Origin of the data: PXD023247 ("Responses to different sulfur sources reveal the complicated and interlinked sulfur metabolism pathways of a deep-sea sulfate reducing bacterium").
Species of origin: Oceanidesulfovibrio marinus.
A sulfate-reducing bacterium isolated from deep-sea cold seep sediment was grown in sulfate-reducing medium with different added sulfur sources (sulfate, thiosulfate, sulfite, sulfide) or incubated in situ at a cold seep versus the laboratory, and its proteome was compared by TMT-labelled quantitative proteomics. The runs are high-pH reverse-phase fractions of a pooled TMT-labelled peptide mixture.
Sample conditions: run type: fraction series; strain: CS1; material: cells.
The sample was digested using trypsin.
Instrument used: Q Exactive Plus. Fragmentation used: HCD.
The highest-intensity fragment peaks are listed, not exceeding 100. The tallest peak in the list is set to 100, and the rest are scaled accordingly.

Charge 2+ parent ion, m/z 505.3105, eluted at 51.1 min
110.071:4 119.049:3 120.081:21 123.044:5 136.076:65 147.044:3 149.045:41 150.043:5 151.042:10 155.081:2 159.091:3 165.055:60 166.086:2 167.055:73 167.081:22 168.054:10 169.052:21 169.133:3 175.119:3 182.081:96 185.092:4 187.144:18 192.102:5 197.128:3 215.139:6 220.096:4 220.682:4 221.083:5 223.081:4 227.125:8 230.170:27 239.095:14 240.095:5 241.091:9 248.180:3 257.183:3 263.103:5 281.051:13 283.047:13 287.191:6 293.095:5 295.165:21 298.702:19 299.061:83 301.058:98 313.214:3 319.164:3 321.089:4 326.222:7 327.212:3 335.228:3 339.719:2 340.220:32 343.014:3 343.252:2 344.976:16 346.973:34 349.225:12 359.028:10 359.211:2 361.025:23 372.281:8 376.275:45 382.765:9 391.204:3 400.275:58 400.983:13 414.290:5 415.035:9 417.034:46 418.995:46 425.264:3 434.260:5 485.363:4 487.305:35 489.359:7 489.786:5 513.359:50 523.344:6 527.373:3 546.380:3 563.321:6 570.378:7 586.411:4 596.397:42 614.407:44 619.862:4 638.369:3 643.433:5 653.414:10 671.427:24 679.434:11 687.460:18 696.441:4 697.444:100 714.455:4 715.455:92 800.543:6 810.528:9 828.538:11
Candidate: (+229.16)-GILTTLY
Match confidence: 98%
Elemental formula: C45[13C]4H81N8[15N]O13
Error: +0.6 ppm
Backbone bonds with an ion: 6 of 6
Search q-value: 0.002
Protein's organism: Oceanidesulfovibrio marinus
Measured neutral mass: 1008.606 Da
Residues whose order the peaks leave open: none
Peak labels: 697.444 b5-H2O, 182.081 y1, 715.455 b5, 136.076 Imm-Y, 400.275 b2, 513.359 b3, 614.407 b4, 596.397 b4-H2O, 230.170 tag ion, 295.165 y2, 687.460 a5, 828.538 b6, 810.528 b6-H2O, 372.281 a2, 287.191 b1, 800.543 a6, 586.411 a4, 485.363 a3